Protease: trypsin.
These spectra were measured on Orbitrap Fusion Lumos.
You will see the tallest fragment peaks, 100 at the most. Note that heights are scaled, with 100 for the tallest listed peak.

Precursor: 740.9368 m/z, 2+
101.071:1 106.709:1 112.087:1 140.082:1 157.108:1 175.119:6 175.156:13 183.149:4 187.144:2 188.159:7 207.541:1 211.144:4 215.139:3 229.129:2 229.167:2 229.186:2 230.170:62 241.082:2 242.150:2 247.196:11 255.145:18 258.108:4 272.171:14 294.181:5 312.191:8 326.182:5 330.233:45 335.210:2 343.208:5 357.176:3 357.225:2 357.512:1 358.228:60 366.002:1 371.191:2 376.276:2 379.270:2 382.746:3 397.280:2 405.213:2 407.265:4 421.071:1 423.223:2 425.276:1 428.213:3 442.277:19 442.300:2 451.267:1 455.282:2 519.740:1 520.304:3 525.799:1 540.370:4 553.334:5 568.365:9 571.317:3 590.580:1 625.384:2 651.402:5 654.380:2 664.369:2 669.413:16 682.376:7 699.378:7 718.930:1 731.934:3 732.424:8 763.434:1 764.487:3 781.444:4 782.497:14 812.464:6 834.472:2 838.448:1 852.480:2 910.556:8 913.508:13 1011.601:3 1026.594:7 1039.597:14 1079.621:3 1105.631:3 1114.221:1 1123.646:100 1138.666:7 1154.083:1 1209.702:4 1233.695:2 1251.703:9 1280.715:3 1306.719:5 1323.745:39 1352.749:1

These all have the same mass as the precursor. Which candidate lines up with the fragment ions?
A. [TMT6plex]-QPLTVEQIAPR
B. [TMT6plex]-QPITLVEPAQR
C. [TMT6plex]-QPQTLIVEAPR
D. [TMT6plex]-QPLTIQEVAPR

The peptide is [TMT6plex]-QPLTIQEVAPR (D).

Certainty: 0.99
Fragment matches: imm. Q 101.071, imm. R-17 112.087, y1-18 157.108, y1 175.119, internal-PL-28 183.149, internal-LT-28 187.144, internal-PL 211.144, internal-LT 215.139, tag ion 230.170, internal-IQ 242.150, y2-17 255.145, internal-QE 258.108, y2 272.171, internal-PLT-18 294.181, internal-PLT 312.191, y3-17 326.182, a1 330.233, y3 343.208, internal-QEV 357.176, b1 358.228, internal-IQE 371.191, internal-PLTI 425.276, internal-QEVA 428.213, y4 442.277, b2 455.282, a3 540.370, internal-PLTIQ 553.334, b3 568.365, y5 571.317, b4-18 651.402, b4 669.413, internal-PLTIQE 682.376, y6 699.378, parent-18(2+) 731.934, parent-17(2+) 732.424, b5-18 764.487, b5 782.497, y7 812.464, b6 910.556, y8 913.508, a7 1011.601, y9 1026.594, b7 1039.597, y10-18 1105.631, y10 1123.646, b8 1138.666, b9 1209.702